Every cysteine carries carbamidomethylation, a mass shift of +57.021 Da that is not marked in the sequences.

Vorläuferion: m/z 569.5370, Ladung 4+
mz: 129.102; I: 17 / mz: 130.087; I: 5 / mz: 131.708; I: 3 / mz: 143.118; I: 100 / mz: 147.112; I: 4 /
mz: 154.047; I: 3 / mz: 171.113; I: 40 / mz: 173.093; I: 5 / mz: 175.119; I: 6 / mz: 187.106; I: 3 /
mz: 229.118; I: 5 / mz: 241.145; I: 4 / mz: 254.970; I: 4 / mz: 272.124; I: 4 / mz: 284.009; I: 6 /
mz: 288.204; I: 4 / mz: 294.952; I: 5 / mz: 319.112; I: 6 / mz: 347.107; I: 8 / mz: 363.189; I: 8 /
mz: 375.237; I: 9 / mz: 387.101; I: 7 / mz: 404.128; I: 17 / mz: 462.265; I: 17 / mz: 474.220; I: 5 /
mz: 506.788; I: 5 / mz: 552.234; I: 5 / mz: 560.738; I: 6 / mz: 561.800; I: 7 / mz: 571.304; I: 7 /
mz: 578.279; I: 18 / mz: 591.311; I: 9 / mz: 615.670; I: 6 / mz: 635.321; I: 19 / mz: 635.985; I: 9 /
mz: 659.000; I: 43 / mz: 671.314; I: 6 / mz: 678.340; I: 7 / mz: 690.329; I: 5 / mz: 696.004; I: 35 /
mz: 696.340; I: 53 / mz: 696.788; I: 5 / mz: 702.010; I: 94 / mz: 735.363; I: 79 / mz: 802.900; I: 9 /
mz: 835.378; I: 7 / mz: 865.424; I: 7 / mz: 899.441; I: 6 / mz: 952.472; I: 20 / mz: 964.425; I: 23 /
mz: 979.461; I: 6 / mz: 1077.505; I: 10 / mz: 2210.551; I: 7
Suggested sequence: AVEAALDRQDKIEEQSQSEK isolated at M+1 [strong]
Modifications: none
Elemental formula: C93H156N28O38
Monoisotopic mass: 2273.1135 Da
Share of listed intensity explained: 54%
Cleavages seen: 10 of 19
From protein: Ceramide transfer protein (CERT1, Q9Y5P4)
Taxon: Homo sapiens
Residues the ladder does not order: A1-V2, A5-D7, R8-K11, E14-Q15, S16-Q17, S18-E19
Annotation:
y1-18	129.102
y1-17	130.087
a2	143.118
y1	147.112
b2	171.113
y3-18^2+	173.093
internal VE	229.118
internal EAA	272.124
y3	363.189
y4-17	474.220
y5	578.279
y16^3+	635.321
y17^3+	659.000
y18^3+	702.010
y13^2+	802.900
y7	835.378
y16^2+	952.472
y8	964.425
y9	1077.505

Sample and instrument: Organism: Homo sapiens. Precursors were fragmented using HCD.